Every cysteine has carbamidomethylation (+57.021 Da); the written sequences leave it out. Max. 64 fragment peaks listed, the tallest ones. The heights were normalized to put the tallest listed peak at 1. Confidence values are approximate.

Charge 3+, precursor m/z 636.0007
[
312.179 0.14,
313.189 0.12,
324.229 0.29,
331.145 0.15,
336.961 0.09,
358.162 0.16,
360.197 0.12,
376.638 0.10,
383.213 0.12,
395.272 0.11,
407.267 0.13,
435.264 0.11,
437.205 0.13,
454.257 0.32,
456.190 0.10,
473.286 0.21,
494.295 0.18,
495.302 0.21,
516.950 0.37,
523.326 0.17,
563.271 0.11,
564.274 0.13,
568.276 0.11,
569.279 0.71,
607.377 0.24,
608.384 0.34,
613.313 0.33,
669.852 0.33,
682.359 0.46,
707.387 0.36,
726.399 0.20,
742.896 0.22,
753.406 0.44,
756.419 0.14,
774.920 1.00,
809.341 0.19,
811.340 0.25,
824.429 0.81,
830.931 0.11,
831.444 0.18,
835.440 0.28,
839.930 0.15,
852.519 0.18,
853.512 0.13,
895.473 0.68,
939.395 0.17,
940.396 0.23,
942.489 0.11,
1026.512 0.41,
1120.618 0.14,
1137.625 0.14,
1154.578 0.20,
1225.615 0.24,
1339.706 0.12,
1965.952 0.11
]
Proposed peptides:
* EVEPLLAQMAAALDAAHR, near certain, 99%
Chemical formula: C82H136N24O26S
Calculated mass: 1904.9778 Da
Share of listed intensity explained: 59%
Source protein: Protein kinase domain protein (MXAN_2077, Q1DAL7)
Position in protein: 158-175
Taxon: Myxococcus xanthus
Measured neutral mass: 1904.980 Da
Residues whose order the peaks leave open: E1-E3, H17-R18
Assignments:
312.179,y2
313.189,LAQ internal
324.229,PLL internal
331.145,AQM internal
358.162,b3
383.213,y3
437.205,b4-H2O
454.257,y4
516.950,y15(3+)
523.326,PLLAQ internal
569.279,y5
613.313,y12(2+)
669.852,y13(2+)
682.359,y6
726.399,y14(2+)
753.406,y7
774.920,y15(2+)
824.429,y8
830.931,y16-NH3(2+)
895.473,y9
1026.512,y10
1154.578,y11
1225.615,y12

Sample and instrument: Organism of origin: Myxococcus xanthus DK 1622. Enzyme: trypsin. Fragment spectra were generated by HCD and measured on Orbitrap Exploris 480.